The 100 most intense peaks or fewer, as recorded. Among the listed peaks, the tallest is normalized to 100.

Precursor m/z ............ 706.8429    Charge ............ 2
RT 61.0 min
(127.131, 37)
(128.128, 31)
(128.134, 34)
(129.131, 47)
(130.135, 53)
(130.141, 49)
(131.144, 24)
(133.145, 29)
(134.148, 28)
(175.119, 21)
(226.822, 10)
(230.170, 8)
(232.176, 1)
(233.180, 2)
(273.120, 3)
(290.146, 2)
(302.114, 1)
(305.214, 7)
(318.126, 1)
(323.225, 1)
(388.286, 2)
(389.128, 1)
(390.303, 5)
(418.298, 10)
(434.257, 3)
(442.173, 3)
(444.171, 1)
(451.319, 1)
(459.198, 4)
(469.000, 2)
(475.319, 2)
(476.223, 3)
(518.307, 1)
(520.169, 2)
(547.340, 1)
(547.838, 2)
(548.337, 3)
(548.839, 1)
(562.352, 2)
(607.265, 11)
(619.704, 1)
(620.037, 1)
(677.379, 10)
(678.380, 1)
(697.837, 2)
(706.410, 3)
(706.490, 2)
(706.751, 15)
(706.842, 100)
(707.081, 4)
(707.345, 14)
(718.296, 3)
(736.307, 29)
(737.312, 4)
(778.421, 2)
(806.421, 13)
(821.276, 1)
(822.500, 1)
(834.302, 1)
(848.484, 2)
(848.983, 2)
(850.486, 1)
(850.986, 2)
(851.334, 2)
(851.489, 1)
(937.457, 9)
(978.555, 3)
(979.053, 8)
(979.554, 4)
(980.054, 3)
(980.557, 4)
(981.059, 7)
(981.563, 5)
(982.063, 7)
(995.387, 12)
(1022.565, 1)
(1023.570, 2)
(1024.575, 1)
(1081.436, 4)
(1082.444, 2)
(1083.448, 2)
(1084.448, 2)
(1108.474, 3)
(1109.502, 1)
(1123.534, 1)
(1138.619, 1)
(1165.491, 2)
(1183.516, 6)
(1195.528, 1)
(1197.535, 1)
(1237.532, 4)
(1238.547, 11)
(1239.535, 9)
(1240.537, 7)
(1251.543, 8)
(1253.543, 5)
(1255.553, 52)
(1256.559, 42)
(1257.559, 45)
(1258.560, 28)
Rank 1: [+304.2071]-IGSDEMWDR [almost certain]
Calculated monoisotopic mass: 1411.6727 Da
Explained intensity: 63%
Bonds covered: 8 of 8
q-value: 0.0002
Fragment ions: 127.13 tag reporter, 128.13 tag reporter, 128.13 tag reporter, 129.13 tag reporter, 130.14 tag reporter, 130.14 tag reporter, 131.14 tag reporter, 133.15 tag reporter, 134.15 tag reporter, 175.12 y_1, 273.12 y_2-NH3, 290.15 y_2, 302.11 internal WD, 305.21 whole tag, 318.13 internal MW, 389.13 internal GSDE, 390.30 a_1, 418.30 b_1, 459.20 y_3-NH3, 475.32 b_2, 476.22 y_3, 562.35 b_3, 607.27 y_4, 677.38 b_4, 678.38 b_4 isotope, 697.84 p-H2O++, 706.84 p++, 707.35 p++ isotope, 718.30 y_5-H2O, 736.31 y_5, 737.31 y_5 isotope, 778.42 a_5, 806.42 b_5, 834.30 y_6-NH3, 851.33 y_6, 937.46 b_6, 995.39 y_8, 1123.53 b_7

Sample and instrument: The digesting enzyme was trypsin. Instrument: Orbitrap Fusion Lumos.